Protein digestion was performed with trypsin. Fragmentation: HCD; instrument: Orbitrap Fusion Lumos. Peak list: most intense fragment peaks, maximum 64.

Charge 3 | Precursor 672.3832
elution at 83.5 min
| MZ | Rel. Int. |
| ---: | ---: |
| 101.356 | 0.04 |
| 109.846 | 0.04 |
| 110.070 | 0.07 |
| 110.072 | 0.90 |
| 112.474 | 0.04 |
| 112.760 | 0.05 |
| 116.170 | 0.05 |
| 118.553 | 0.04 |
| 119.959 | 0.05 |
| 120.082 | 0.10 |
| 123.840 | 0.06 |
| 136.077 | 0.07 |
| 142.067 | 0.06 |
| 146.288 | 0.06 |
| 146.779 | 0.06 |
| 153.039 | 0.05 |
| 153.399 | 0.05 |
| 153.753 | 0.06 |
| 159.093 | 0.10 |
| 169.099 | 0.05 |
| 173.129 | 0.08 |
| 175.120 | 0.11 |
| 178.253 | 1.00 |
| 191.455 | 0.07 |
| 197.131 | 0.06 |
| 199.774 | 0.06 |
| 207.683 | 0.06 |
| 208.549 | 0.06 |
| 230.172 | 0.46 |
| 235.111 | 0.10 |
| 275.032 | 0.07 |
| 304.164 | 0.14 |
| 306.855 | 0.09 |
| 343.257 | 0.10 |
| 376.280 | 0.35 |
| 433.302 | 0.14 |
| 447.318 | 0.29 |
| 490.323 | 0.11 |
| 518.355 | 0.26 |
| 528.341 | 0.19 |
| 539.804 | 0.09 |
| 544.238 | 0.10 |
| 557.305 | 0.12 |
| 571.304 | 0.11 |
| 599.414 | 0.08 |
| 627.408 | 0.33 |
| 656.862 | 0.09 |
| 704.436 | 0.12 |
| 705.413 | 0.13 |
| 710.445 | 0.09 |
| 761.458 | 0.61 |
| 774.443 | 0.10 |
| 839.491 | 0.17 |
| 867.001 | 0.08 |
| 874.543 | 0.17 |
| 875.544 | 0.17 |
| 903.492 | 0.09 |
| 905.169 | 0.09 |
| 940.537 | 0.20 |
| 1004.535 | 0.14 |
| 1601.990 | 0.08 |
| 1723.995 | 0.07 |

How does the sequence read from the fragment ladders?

The precursor sits at m/z 672.3832 with charge 3+, so the neutral mass is 2014.128 Da.

The y ions, taken from the C-terminus, build up from water plus a proton (19.018):
y1 376.280: +357.262 = K(+229.16)
y2 447.318: +71.038 = A
y3 518.355: +71.037 = A
y4 704.436: +186.081 = W
y5 761.458: +57.022 = G
y6 874.543: +113.085 = L/I
Subtract the last y ion from the whole peptide (MH+): 1140.59 = an unassigned stretch

Starting from a proton (1.007), the b series reads from the N-terminus:
b1 343.257: +342.250 = L/I with the terminal +229.16
b3 528.341: +185.084 = tentatively A + N, or G + Q, order unknown
b4 627.408: +99.067 = V
b5 774.443: +147.035 = M(+15.99)
b6 903.492: +129.049 = E
b7 1004.535: +101.043 = T

From b 1004.535, y 874.543 and the neutral mass: 137.06 = H

Combined: [TMT6plex]-L[gap 185.084]VM[Oxidation]ETHLGWAAK[TMT6plex]. These steps give only the mass of each gap. Each L may be isoleucine.

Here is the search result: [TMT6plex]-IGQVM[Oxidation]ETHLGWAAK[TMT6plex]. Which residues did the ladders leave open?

- GQ: calculated 185.080, observed 185.084
Calculated mass 2014.108 Da; observed 2014.128 Da.

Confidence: 0.99
Matched peaks: y1 (376.28) | y2 (447.32) | y3 (518.36) | y4 (704.44) | y5 (761.46) | y6 (874.54) | b1 (343.26) | b3 (528.34) | b4 (627.41) | b5 (774.44) | b6 (903.49) | b7 (1004.54) | b8++ (571.30) | b5-CH4SO (710.45) | b6-CH4SO (839.49) | b7-CH4SO (940.54) | a4 (599.41) | imm. H (110.07) | imm. W (159.09) | cleaved tag (230.17) | y6 isotope (875.54)